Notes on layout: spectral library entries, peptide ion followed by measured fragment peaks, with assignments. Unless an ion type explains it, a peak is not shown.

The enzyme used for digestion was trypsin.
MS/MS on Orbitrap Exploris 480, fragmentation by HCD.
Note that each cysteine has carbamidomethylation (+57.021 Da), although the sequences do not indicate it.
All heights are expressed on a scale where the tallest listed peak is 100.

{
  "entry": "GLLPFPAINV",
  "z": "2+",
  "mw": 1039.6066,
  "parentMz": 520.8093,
  "mz": [118.086, 120.080, 143.117, 171.112, 215.102, 232.128, 282.181, 284.195, 396.220, 413.214, 513.301, 526.300, 660.367, 696.409, 757.420],
  "int": [26, 100, 60, 76, 30, 41, 50, 35, 30, 66, 85, 55, 10, 19, 43],
  "ann": ["y1", "F immonium", "a2", "b2", "y2-NH3", "y2", "internal-PAI", "b3", "internal-PAIN", "internal-PFPA", "y5", "internal-PFPAI", "y6", "b7", "y7"]
}
ID confidence: confident, 99%